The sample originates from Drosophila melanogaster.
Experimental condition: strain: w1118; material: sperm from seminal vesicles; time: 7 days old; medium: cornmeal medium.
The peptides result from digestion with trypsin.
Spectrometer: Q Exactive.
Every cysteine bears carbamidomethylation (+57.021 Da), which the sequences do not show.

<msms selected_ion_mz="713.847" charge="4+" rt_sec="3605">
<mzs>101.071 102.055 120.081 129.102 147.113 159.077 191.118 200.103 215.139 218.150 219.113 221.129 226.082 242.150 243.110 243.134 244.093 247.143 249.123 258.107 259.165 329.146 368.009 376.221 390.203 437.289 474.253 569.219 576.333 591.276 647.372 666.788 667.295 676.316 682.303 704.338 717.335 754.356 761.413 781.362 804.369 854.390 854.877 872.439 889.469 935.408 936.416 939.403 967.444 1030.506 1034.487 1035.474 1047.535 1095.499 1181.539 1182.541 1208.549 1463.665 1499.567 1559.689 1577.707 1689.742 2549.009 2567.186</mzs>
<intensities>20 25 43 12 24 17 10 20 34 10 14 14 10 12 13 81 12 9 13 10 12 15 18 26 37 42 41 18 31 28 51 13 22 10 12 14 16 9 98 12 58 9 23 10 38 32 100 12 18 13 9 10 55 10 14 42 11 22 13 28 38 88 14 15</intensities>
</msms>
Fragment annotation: y8 = 761.413, b15-NH3 = 1689.742, internal EL = 243.134, y11 = 1047.535, y7 = 647.372, b22++ = 1182.541, y9 = 889.469, b14 = 1577.707, internal EL-CO = 215.139, y6 = 576.333, b14-H2O = 1559.689, y4 = 376.221, immonium E = 102.055, y1 = 147.113, b12-NH3++ = 667.295, b13 = 1463.665, a1 = 101.071, b2 = 200.103, b5-NH3 = 569.219, internal SA = 159.077, b3 = 329.146, internal QN = 243.110, y11-NH3 = 1030.506, b12-H2O++ = 666.788, b6-NH3 = 682.303, internal QL = 242.150, y1-H2O = 129.102, internal NE = 244.093, b9-NH3 = 939.403, internal EQ = 258.107, y2 = 218.150, internal NE-H2O = 226.082, y9-NH3 = 872.439
Candidates, best first:
- QAEQELADAHEQLNEVSAQNASISAAK	very strong
Modifications: none
Share of listed intensity explained: 58%
Bonds covered: 13 of 26
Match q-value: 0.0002
Observed mass: 2851.359 Da
Order not fixed by the main ion series: Q1-A2, Q4-L13, E15-V16, S17-A18, S24-A25